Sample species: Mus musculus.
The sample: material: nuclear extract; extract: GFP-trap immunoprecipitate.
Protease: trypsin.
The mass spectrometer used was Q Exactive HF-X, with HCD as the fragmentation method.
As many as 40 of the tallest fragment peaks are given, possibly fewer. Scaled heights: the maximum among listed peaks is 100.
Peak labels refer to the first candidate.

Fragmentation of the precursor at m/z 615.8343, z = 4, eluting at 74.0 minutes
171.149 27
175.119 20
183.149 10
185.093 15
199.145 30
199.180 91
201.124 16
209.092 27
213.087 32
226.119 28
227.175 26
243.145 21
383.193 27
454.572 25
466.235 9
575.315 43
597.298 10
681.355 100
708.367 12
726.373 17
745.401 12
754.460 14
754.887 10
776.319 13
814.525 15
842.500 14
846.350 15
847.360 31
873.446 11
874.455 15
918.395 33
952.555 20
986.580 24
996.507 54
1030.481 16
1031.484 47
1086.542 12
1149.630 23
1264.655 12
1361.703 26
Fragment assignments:
y(7) 814.525
y(9) 986.580
y(10) 1149.630
y(10)^2 575.315
y(11) 1264.655
y(12) 1361.703
y(12)^2 681.355
y(12)^3 454.572
y(13)^2 754.887
y(18)^2 996.507
y(20)^3 745.401
b(2) 227.175
b(9) 952.555
b(16)^2 873.446
a(2) 199.180
int PD-28 185.093
int PD 213.087
int NK 243.145
int PGLD 383.193
ID: LINKPGLDTFPDYGDVLRAVEK, probability 90%
Modifications: none | Molecular formula: C112H178N28O34 | Calculated monoisotopic mass: 2459.3060 Da | Error: +0.8 ppm | Cleavages seen: 9 of 21 | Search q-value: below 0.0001 | Source protein: Death domain-associated protein 6 (Daxx, O35613) | Measured neutral mass: 2459.308 Da | Order taken from the database: N3-K4, P5-T9, G14-D15, L17-K22